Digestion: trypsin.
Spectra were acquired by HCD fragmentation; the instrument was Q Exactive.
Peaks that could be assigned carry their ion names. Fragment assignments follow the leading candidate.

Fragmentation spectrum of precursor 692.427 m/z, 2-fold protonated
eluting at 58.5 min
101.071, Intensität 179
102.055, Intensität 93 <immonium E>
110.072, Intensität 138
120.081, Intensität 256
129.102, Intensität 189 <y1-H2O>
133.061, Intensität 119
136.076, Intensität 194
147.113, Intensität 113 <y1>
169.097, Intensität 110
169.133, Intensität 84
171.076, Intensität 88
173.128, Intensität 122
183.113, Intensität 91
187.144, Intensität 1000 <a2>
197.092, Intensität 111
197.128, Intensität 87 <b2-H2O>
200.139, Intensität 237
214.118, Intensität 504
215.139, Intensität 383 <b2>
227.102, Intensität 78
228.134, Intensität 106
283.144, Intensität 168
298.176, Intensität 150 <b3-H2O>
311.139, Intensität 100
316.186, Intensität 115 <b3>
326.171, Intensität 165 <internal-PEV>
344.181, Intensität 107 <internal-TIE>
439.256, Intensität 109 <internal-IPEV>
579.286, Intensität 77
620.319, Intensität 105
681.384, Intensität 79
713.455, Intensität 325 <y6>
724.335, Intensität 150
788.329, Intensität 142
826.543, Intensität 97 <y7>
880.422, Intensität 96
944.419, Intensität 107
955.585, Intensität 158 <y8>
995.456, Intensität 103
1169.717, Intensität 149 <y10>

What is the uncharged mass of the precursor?
In daltons, 1382.839, from (m/z − 1.00728) × 2.

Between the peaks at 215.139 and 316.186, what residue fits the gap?
A residue mass of 101.048, that of threonine (T), matches the observed gap of 101.047.

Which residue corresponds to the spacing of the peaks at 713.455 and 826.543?
The residue mass of leucine or isoleucine (L/I) is 113.084, which matches the gap of 113.088.

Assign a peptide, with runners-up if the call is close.
TITIEIPEVLKK, almost certain, 99%

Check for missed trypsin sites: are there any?
n = 1; after K11.

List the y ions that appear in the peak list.
y1, y6, y7, y8 and y10.

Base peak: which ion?
The peak at m/z 187.144 is the ion a2, which here means the first 2 residues (TI), charge 1+, minus CO.

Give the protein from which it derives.
MSL complex subunit 3 (MSL3, Q8N5Y2), residues 171 to 182.